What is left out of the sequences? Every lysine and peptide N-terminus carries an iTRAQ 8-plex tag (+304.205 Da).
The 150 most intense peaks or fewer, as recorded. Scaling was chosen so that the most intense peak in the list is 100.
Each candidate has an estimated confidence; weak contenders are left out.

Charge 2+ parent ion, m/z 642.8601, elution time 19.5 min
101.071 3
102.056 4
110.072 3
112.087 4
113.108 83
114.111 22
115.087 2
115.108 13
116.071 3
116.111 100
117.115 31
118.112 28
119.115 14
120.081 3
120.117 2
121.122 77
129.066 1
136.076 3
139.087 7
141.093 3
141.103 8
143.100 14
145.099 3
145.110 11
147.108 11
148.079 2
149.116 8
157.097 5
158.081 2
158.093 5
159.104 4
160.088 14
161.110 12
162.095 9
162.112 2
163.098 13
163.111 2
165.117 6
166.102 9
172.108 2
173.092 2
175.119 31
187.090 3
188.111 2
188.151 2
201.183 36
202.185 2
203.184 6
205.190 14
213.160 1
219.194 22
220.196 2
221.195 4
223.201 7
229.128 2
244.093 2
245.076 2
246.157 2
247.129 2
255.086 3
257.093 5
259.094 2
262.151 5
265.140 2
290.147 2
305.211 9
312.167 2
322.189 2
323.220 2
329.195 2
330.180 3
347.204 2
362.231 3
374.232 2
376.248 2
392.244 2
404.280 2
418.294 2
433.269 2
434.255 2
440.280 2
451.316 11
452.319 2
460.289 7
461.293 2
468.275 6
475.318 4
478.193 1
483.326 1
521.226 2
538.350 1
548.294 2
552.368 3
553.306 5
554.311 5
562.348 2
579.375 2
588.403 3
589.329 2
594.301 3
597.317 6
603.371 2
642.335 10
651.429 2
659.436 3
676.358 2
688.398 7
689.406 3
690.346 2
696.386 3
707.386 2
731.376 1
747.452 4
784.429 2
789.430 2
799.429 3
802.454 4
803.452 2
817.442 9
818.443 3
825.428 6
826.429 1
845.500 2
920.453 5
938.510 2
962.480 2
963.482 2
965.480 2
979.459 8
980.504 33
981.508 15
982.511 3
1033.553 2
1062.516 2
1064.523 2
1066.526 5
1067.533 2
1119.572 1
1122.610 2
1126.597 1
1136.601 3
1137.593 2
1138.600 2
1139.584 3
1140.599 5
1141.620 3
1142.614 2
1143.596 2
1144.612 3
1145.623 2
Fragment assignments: 175.119 y1, 246.157 y2, 347.204 y3, 460.289 y4, 589.329 y5, 688.398 y6, 817.442 y7, 468.275 b1, 597.317 b2, 696.386 b3, 825.428 b4, 938.510 b5, 158.093 y1-NH3, 229.128 y2-NH3, 329.195 y3-H2O, 330.180 y3-NH3, 799.429 y7-H2O, 440.280 a1, 102.056 imm E, 112.087 imm R-NH3, 136.076 imm Y, 305.211 cleaved tag, 113.108 reporter, 114.111 reporter, 115.108 reporter, 116.111 reporter, 117.115 reporter, 118.112 reporter, 119.115 reporter, 120.117 reporter, 121.122 reporter, 461.293 y4 13C, 689.406 y6 13C, 818.443 y7 13C, 826.429 b4 13C
Plausible peptides:
1. YEVEITAR: 99%
Elemental formula: C50[13C]7H93N14[15N]O18 | Calculated monoisotopic mass: 1283.7028 Da | Precursor error: +2.2 ppm | Bonds covered: 7 of 7 | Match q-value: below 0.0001 | Precursor neutral mass: 1283.706 Da

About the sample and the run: Species sampled: Acanthochromis polyacanthus. Sample conditions: material: whole brain; time: juvenile, 5 weeks old; extract: protein, tryptic peptides, SCX fractionated; mixed channels: control and elevated CO2 (short-term, long-term, inter-generational) for sensitive and tolerant parental phenotypes. Protein cleavage by trypsin. The measurements were made on Q Exactive HF.